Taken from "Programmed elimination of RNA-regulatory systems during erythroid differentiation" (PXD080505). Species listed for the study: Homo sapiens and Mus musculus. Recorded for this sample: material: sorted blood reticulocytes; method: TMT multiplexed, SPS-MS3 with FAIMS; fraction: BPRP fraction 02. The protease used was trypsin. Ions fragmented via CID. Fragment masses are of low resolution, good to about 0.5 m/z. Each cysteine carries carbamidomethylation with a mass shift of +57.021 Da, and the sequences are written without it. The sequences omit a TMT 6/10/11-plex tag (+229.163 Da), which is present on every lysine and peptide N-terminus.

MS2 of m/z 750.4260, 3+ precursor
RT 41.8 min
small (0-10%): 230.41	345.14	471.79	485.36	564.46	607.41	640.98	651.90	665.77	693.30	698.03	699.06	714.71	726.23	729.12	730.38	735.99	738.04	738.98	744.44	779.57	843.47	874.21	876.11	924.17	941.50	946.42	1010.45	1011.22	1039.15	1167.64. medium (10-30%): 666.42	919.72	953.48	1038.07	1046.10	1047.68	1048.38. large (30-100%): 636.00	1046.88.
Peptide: DGKPLLPEPEETSK + a sodium ion in place of a proton (+21.982 Da) (site open)
Confidence in the match: 90%
Taxon: Mus musculus
Annotated peaks:
m/z 564.46: y3
m/z 693.30: y4
m/z 919.72: y6
m/z 1167.64: y8
m/z 640.98: y9 2+
m/z 953.48: y13 2+
m/z 636.00: y13 3+
m/z 345.14: b1
m/z 485.36: b5 2+
m/z 665.77: b8 2+
m/z 714.71: b9 2+
m/z 843.47: b11 2+
m/z 744.44: parent-H2O 3+